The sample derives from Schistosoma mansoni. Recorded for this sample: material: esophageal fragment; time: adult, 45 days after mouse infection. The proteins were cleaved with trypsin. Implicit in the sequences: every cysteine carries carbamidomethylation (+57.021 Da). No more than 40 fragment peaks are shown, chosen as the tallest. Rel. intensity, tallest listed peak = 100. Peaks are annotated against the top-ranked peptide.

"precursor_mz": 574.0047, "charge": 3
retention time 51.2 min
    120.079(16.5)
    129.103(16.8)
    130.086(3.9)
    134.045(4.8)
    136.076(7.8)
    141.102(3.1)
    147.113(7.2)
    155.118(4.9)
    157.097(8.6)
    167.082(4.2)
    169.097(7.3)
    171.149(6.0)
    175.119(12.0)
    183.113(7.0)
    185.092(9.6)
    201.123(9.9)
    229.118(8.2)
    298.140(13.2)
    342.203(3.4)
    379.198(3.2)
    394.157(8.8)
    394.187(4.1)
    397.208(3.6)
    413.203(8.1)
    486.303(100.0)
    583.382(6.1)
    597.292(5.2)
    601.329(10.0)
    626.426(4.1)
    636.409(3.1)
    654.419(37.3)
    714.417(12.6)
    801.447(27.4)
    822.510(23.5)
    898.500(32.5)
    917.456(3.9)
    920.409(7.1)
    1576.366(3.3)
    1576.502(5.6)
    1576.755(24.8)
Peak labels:
175.119	y1+
486.303	y4+
601.329	y5+
714.417	y6+
801.447	y7+
898.500	y8+
583.382	b5+
654.419	b6+
822.510	b8+
636.409	b6-H2O+
626.426	a6+
141.102	int. AP-CO
157.097	int. PS-CO
167.082	int. PS-H2O
169.097	int. AP
183.113	int. SL-H2O
185.092	int. PS
201.123	int. SL
229.118	int. VE
342.203	int. LVE
413.203	int. PSLD
Best match: KLVEIAPAPSLDPTIR (prob. 0.99)
Mods: none; Monoisotopic mass: 1718.9931 Da; Share of listed intensity explained: 69%; Bond coverage: 8 of 15; Precursor neutral mass: 1718.992 Da